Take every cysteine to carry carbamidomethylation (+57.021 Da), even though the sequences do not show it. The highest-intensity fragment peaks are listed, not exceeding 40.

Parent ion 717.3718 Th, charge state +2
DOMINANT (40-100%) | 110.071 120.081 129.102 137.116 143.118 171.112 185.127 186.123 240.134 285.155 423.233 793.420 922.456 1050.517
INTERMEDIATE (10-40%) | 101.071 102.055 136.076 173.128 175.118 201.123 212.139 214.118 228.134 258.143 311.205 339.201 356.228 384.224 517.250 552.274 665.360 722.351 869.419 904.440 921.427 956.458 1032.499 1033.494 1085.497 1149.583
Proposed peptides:
1. GLNVQEQLEHTR[Label:13C(6)15N(4)] [confident]
Mods: a heavy SILAC label on R12; Molecular formula: C53[13C]6H98N16[15N]4O21; Mass error: -0.5 ppm; Intensity explained: 61%; Protein: Chromodomain-helicase-DNA-binding protein 2 (CHD2, O14647); Location: 1492-1503; Neutral mass: 1432.729 Da; Order taken from the database: G1-L2, H10-T11
Interpreted peaks: 101.071 is imm Q, 102.055 is imm E, 110.071 is imm H, 143.118 is a2, 171.112 is b2, 185.127 is y1, 186.123 is int. NV-CO, 214.118 is int. NV, 228.134 is int. LN, 285.155 is b3, 356.228 is a4, 384.224 is b4, 423.233 is y3, 517.250 is y8-NH3 2+, 552.274 is y4, 665.360 is y5, 793.420 is y6, 922.456 is y7, 1032.499 is y8-H2O, 1033.494 is y8-NH3, 1050.517 is y8, 1149.583 is y9

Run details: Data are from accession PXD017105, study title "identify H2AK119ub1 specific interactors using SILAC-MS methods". The sample was obtained from Homo sapiens. SILAC-labelled 293T nuclear extract; pull-down with biotinylated H2A or H2AK119ub1 mononucleosomes on streptavidin beads; light and heavy eluates combined, in-gel digested; nano-LC-MS/MS on Easy nLC 1000 with Q Exactive. Recorded for this sample: strain: HEK293T; material: nuclear extract pull-down; extract: mononucleosome pull-down, in-gel digest; bait: H2AK119ub1 mononucleosome and unmodified H2A mononucleosome mixed. Enzyme: trypsin. The instrument in this experiment was Q Exactive; ions were fragmented by HCD.